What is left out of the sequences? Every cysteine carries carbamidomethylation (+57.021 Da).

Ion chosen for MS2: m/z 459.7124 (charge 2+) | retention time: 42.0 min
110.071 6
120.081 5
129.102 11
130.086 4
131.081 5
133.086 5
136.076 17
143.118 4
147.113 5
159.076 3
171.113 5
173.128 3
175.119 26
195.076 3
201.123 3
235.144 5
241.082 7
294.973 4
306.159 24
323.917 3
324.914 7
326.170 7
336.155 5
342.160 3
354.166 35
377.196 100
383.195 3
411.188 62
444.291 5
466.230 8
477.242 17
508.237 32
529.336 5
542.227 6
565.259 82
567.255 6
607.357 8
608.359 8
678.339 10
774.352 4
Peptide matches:
- [-17.0265]-QELGMAMR: high
Modified residues: cyclisation to pyroglutamate on the N-terminus | Monoisotopic mass: 917.4099 Da | Precursor mass error: +0.4 ppm | Precursor neutral mass: 917.410 Da
Peak identities:
110.071 6 unassigned
120.081 5 unassigned
129.102 11 unassigned
130.086 4 unassigned
131.081 5 unassigned
133.086 5 unassigned
136.076 17 unassigned
143.118 4 int. LG-CO
147.113 5 unassigned
159.076 3 unassigned
171.113 5 int. LG
173.128 3 unassigned
175.119 26 y1
195.076 3 unassigned
201.123 3 unassigned
235.144 5 unassigned
241.082 7 b2
294.973 4 unassigned
306.159 24 y2
323.917 3 unassigned
324.914 7 unassigned
326.170 7 a3
336.155 5 b3-H2O
342.160 3 unassigned
354.166 35 b3
377.196 100 y3
383.195 3 a4
411.188 62 b4
444.291 5 unassigned
466.230 8 unassigned
477.242 17 unassigned
508.237 32 y4
529.336 5 unassigned
542.227 6 b5
565.259 82 y5
567.255 6 unassigned
607.357 8 unassigned
608.359 8 unassigned
678.339 10 y6
774.352 4 unassigned

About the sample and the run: The sample analysed here came from Homo sapiens. Proteolytic enzyme: trypsin. Fragmentation type: HCD.